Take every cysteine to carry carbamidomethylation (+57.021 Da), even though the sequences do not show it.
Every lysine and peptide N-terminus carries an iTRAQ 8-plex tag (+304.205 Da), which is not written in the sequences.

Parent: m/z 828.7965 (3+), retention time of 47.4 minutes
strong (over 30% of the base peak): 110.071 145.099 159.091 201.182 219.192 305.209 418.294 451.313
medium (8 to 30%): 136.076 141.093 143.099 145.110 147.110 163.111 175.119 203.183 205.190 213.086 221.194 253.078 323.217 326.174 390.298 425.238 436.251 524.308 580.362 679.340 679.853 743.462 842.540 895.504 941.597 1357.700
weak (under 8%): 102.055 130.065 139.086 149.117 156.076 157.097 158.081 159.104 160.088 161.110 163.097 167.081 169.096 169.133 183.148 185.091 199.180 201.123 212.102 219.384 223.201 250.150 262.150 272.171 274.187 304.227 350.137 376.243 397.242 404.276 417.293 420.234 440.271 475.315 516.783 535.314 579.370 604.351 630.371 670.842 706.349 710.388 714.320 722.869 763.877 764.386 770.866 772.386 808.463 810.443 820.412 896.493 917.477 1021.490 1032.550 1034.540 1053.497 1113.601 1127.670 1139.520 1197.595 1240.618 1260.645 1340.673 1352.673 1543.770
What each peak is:
ion	m/z
y1 +K	451.313
y2 +E	580.362
y4 +EV	808.463
y5 +S	895.504
y6 +H	1032.550
y6(2+)	516.783
y8 +NN	1260.645
y9 +P	1357.700
y10 +W	1543.770
y10(2+)	772.386
b1 +I	418.294
b3 +PD	630.371
b4 +L	743.462
b5 +V	842.540
b6 +V	941.597
b7 +W	1127.670
y9-NH3	1340.673
y9-NH3(2+)	670.842
y10-NH3(2+)	763.877
a1	390.298
internal PDLV	425.238
internal PDLVV	524.308
internal PDLVVW	710.388
E immonium	102.055
H immonium	110.071
W immonium	159.091
whole tag	305.209
Candidate peptides:
#1 IPDLVVWPNNHSEVEK, 99%
PTMs: only the fixed ones
Formula: C99[13C]14H178N28[15N]2O32
Share of listed intensity explained: 41%
Backbone bonds with an ion: 12 of 15
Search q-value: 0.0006
Taxon: Penaeus vannamei
Order taken from the database: P2-D3, E13-V14

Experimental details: The sample is from Penaeus vannamei. The sample: material: hepatopancreas; treatment: white spot syndrome virus infection; time: 12 h post infection. Proteins were digested with trypsin. For these measurements the instrument was Q Exactive HF.